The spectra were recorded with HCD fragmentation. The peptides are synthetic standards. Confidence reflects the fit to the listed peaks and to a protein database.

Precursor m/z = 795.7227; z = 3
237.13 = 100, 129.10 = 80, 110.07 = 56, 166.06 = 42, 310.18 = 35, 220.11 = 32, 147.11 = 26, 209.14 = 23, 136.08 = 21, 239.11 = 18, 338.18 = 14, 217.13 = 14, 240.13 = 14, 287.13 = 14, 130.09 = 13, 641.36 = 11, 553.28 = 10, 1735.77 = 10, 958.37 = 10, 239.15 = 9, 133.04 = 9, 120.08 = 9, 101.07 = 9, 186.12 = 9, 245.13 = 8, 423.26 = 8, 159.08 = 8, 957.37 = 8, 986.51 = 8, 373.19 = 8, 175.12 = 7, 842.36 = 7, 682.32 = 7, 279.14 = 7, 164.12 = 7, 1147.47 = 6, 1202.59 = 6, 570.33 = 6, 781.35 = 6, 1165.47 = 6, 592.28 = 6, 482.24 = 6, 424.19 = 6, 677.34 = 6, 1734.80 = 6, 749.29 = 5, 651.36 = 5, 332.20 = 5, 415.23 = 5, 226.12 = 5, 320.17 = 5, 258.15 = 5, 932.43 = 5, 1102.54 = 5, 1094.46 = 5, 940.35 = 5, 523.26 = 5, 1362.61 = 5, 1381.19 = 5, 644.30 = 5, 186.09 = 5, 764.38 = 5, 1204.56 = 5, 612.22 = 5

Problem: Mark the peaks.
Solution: imm Q (101.07); imm H (110.07); imm F (120.08); y1-H2O (129.10); y1-NH3 (130.09); imm C(cam) (133.04); imm Y (136.08); y1 (147.11); int(TG) (159.08); int(GQ) (186.09); int(GK) (186.12); a2 (209.14); int(PF-CO) (217.13); b2 (237.13); int(HT) (239.11); int(PF) (245.13); int(TGQ) (287.13); y2 (310.18); b3-H2O (320.17); int(AFI) (332.20); b3 (338.18); int(PFQ) (373.19); int(TGQK) (415.23); y3 (423.26); int(HTGQ) (424.19); b5 (523.26); y4 (570.33); b10 2+ (592.28); y5 (641.36); b6 (651.36); int(PFQC(+57.02)TD) (749.29); y8 (986.51); y10 (1202.59); y11 (1362.61); y14 (1734.80)

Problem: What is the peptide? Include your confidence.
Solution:
* VHTGQKPFQC(+57.02)TDC(+57.02)GKAFIYK, probability 0.99

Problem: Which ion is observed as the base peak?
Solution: Ion: b2. m/z: 237.13. Corresponds to the first 2 residues (VH), charge 1+.

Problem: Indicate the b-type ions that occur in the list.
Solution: b2, b3, b5, b6 and b10.

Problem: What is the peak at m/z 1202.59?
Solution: The peak at m/z 1202.59 is y10: the last 10 residues (TDCGKAFIYK), charge 1+.